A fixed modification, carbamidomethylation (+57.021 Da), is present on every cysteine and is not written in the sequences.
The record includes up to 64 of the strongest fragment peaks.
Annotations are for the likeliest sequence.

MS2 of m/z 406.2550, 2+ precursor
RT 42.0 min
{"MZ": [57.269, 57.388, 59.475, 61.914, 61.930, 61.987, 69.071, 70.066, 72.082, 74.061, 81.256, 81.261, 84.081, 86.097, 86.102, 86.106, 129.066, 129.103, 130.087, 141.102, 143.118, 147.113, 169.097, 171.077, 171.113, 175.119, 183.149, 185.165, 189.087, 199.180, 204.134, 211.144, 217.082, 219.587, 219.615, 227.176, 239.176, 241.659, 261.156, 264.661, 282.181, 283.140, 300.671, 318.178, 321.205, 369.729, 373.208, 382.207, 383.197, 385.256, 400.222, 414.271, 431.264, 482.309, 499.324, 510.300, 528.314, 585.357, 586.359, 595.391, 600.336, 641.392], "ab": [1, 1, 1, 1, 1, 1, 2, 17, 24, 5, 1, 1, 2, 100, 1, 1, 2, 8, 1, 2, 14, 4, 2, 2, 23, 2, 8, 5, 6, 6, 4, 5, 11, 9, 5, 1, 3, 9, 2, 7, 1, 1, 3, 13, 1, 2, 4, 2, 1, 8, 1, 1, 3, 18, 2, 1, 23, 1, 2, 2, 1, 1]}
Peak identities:
ion	m/z
imm(P)	70.07
imm(V)	72.08
imm(K-NH3)	84.08
imm(L/I)	86.10
y(1)-H2O	129.10
y(1)-NH3	130.09
a(2)	143.12
y(1)	147.11
b(2)	171.11
internal-IP-CO	183.15
internal-IP	211.14
y(2)	261.16
y(5)++	264.66
internal-AIP	282.18
y(3)	318.18
y(6)++	321.21
internal-PIGN	382.21
y(4)	431.26
y(5)	528.31
y(6)	641.39
Top candidate: VAIPIGNK
ID confidence: 99%
Modifications: none
Formula: C37H66N10O10
Monoisotopic mass: 810.4963 Da
Precursor error: -1.1 ppm
Intensity explained: 66%
Cleavages seen: 6 of 7
Measured neutral mass: 810.495 Da
Order taken from the database: V1-A2

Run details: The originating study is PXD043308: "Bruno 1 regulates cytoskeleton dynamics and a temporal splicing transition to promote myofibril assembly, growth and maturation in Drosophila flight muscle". The sample was obtained from Drosophila melanogaster. Experimental condition: material: flight muscle. enzyme=trypsin. Which instrument and fragmentation? Q Exactive HF and HCD.